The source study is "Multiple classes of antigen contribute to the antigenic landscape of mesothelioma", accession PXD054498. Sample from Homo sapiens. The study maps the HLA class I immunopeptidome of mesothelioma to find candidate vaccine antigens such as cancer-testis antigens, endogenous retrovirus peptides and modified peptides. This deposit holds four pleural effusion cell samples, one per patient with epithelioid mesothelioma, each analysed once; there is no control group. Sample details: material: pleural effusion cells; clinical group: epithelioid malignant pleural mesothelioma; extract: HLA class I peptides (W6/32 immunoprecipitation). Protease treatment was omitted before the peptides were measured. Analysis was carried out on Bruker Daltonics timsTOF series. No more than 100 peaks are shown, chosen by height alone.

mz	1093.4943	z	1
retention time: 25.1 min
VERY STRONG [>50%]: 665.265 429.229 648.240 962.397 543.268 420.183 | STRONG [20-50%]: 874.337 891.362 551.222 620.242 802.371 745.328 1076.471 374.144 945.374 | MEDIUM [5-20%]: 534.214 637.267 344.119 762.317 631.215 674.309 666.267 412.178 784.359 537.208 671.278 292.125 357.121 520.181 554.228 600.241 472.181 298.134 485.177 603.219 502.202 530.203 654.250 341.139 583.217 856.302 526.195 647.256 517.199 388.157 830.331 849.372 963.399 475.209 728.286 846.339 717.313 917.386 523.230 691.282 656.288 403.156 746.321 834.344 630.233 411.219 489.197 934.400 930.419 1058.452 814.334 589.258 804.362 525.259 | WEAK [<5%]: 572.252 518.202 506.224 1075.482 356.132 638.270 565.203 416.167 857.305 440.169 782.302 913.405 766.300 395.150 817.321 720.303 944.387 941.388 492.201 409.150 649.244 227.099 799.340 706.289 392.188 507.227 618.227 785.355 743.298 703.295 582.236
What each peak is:
PE internal 227.099
b2 292.125
PEA internal 298.134
NPE internal 341.139
QMN internal 374.144
QQM internal 388.157
a3 392.188
y4-H2O 411.219
NPEA internal 412.178
b3 420.183
y4 429.229
MNPE internal 472.181
QQMN internal 502.202
a4 523.230
y5-H2O 525.259
y5 543.268
b4 551.222
a5 637.267
a5 isotope 638.270
b5-H2O 647.256
b5-NH3 648.240
b5-NH3 isotope 649.244
y6-H2O 656.288
b5 665.265
b5 isotope 666.267
y6 674.309
b6 762.317
y7-H2O 784.359
y7-H2O isotope 785.355
y7 802.371
b7-NH3 874.337
b7 891.362
y8-NH3 913.405
y8 930.419
a8 934.400
b8-H2O 944.387
b8-NH3 945.374
b8 962.397
b8 isotope 963.399
p-H2O 1075.482
p-NH3 1076.471
First choice: YQQMNPEAL, 0.99
Modified residues: none
Chemical formula: C47H72N12O16S
Monoisotopic mass: 1092.4910 Da
Mass error: -3.6 ppm
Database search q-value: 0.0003
Protein's organism: Homo sapiens